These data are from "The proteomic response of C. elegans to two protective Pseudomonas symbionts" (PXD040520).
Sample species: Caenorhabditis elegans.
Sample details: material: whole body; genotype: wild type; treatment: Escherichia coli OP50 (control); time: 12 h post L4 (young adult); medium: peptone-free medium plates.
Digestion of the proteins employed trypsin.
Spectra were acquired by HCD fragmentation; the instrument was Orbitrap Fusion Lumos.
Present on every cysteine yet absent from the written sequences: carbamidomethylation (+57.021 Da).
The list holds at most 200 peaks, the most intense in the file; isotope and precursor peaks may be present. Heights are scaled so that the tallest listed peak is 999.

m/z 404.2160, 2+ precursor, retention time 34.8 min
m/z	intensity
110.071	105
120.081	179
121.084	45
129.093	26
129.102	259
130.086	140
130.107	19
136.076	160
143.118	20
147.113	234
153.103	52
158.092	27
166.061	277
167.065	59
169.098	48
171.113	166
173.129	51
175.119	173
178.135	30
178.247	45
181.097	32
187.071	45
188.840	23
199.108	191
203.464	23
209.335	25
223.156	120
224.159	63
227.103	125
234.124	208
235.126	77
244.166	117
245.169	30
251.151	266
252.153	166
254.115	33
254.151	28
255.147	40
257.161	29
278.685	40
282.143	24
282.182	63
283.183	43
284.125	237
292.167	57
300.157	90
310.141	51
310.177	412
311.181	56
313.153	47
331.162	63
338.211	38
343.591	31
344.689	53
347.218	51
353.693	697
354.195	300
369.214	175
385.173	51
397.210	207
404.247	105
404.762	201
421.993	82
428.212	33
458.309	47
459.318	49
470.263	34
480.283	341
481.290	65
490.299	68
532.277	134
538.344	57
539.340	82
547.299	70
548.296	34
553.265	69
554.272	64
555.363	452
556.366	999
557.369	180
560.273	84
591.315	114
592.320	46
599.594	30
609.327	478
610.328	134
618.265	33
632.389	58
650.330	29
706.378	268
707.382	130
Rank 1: TPEGIYK
Chance of being right: 99%
Monoisotopic mass: 806.4174 Da
Error: +0.0 ppm
Bonds covered: 6 of 6
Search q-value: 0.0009
Protein: 26S proteasome non-ATPase regulatory subunit 2 (rpn-1, Q9GZH5)
Species: Caenorhabditis elegans
Explained peaks: 147.113 -> y1+, 310.177 -> y2+, 480.283 -> y4+, 609.327 -> y5+, 706.378 -> y6+, 353.693 -> y6++, 199.108 -> b2+, 385.173 -> b4+, 129.102 -> y1-H2O+, 130.086 -> y1-NH3+, 292.167 -> y2-H2O+, 591.315 -> y5-H2O+, 344.689 -> y6-H2O++, 181.097 -> b2-H2O+, 310.141 -> b3-H2O+, 171.113 -> a2+, 300.157 -> a3+, 284.125 -> int PEG, 397.210 -> int PEGI, 560.273 -> int PEGIY, 136.076 -> imm(Y), 130.107 -> y1-H2O+ isotope, 311.181 -> y2+ isotope, 354.195 -> y6++ isotope, 481.290 -> y4+ isotope, 592.320 -> y5-H2O+ isotope, 610.328 -> y5+ isotope, 707.382 -> y6+ isotope